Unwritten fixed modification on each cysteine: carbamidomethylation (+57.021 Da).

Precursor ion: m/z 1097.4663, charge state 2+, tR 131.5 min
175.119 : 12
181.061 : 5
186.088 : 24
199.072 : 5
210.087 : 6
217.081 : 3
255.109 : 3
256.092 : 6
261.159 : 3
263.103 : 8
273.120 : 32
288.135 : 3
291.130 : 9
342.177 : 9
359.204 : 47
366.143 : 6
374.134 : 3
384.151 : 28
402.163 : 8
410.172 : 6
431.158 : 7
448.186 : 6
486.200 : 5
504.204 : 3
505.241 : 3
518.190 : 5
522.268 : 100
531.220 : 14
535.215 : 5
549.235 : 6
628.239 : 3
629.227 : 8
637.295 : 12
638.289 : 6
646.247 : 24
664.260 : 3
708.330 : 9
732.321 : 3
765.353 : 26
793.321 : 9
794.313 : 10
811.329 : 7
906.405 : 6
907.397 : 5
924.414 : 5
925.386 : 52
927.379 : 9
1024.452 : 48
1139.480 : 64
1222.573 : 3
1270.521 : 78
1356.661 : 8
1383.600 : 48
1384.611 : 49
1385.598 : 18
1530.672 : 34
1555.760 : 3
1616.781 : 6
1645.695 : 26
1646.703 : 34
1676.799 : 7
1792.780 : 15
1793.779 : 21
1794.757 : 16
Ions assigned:
* 175.119 = y1
* 359.204 = y3
* 522.268 = y4
* 637.295 = y5
* 708.330 = y6
* 765.353 = y7
* 925.386 = y8
* 1024.452 = y9
* 1139.480 = y10
* 1270.521 = y11
* 1383.600 = y12
* 1530.672 = y13
* 1645.695 = y14
* 1792.780 = y15
* 217.081 = b2
* 402.163 = b4
* 549.235 = b5
* 664.260 = b6
* 811.329 = b7
* 924.414 = b8
* 342.177 = y3-NH3
* 505.241 = y4-NH3
* 199.072 = b2-H2O
* 256.092 = b3-H2O
* 384.151 = b4-H2O
* 531.220 = b5-H2O
* 646.247 = b6-H2O
* 793.321 = b7-H2O
* 906.405 = b8-H2O
* 186.088 = int GQ
* 255.109 = int SGQ-H2O
* 261.159 = int FL
* 263.103 = int FD
* 273.120 = int SGQ
* 410.172 = int FDF
* 448.186 = int GQFD
* 1384.611 = y12 M+1
* 1646.703 = y14 M+1
* 1793.779 = y15 M+1
Likeliest peptide: ESGQFDFLMDVCGADYPSR
Reliability: 0.99
Other contenders: none close
Mods: only the fixed ones | Molecular formula: C94H136N24O33S2 | Theoretical neutral mass: 2192.9143 Da | Intensity explained: 85% | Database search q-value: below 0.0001 | Protein match: NADH-quinone oxidoreductase subunit C/D (nuoC, Q6MIR5) | Measured neutral mass: 2192.918 Da | Stretches of unproven order: E1-S2, G3-Q4, P17-S18

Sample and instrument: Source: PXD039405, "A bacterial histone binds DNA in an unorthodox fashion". Sample details: organism: Bdellovibrio bacteriovorus; material: cells; extract: whole cell extract; method: Q Exactive, HCD, 120 min gradient. Proteolytic enzyme: trypsin. The spectra were recorded with HCD fragmentation.